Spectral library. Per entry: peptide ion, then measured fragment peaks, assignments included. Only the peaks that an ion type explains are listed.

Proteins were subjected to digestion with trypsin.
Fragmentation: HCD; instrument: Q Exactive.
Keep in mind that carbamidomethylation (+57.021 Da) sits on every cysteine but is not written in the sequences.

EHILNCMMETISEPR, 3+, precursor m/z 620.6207
mz 133.043 abund 0.12 [Imm-C(cam)] / mz 173.128 abund 0.07 [internal IS-CO] / mz 175.119 abund 0.21 [y(1)+]
mz 187.144 abund 0.18 [internal TI-CO] / mz 201.123 abund 0.08 [internal IS] / mz 215.139 abund 0.22 [internal TI]
mz 249.098 abund 0.20 [b(2)-H2O+] / mz 255.145 abund 0.30 [y(2)-NH3+] / mz 261.090 abund 0.11 [internal ME]
mz 267.108 abund 0.29 [b(2)+] / mz 272.171 abund 1.00 [y(2)+] / mz 304.163 abund 0.10 [b(5)++]
mz 362.183 abund 0.10 [b(3)-H2O+] / mz 375.173 abund 0.06 [b(6)-H2O++] / mz 380.192 abund 0.29 [b(3)+]
mz 384.178 abund 0.10 [b(6)++] / mz 401.213 abund 0.08 [y(3)+] / mz 488.246 abund 0.66 [y(4)+]
mz 493.276 abund 0.10 [b(4)+] / mz 589.309 abund 0.07 [b(5)-H2O+] / mz 601.330 abund 0.32 [y(5)+]
mz 607.318 abund 0.16 [b(5)+] / mz 702.377 abund 0.47 [y(6)+] / mz 749.338 abund 0.09 [b(6)-H2O+]
mz 767.349 abund 0.35 [b(6)+] / mz 813.408 abund 0.13 [y(7)-H2O+] / mz 831.420 abund 0.41 [y(7)+]
mz 898.390 abund 0.16 [b(7)+] / mz 944.448 abund 0.06 [y(8)-H2O+] / mz 962.460 abund 0.23 [y(8)+]
mz 1029.429 abund 0.06 [b(8)+]
Confidence: 0.99